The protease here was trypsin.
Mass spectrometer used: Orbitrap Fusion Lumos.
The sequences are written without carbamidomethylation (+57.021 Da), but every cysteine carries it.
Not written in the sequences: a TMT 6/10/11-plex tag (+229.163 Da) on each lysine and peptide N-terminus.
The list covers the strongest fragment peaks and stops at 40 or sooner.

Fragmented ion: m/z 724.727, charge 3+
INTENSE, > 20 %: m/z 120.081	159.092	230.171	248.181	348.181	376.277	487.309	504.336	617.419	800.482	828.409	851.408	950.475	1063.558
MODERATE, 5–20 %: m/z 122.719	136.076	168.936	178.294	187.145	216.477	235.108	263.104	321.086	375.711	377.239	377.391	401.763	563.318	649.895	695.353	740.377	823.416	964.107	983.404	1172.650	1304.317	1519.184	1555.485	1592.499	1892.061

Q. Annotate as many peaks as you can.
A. 120.081 = Imm-F, 159.092 = Imm-W, 230.171 = whole tag, 235.108 = FD-CO internal, 263.104 = FD internal, 376.277 = y1, 377.239 = b1, 487.309 = y2-NH3, 504.336 = y2, 563.318 = b2, 617.419 = y3, 695.353 = a3, 823.416 = a4, 851.408 = b4, 950.475 = b5, 1063.558 = b6

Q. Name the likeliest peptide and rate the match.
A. FWCQVIFDETLQK (confidence 0.99)

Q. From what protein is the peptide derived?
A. Activating signal cointegrator 1 complex subunit 2 (Ascc2, Q91WR3), residues 77 to 89.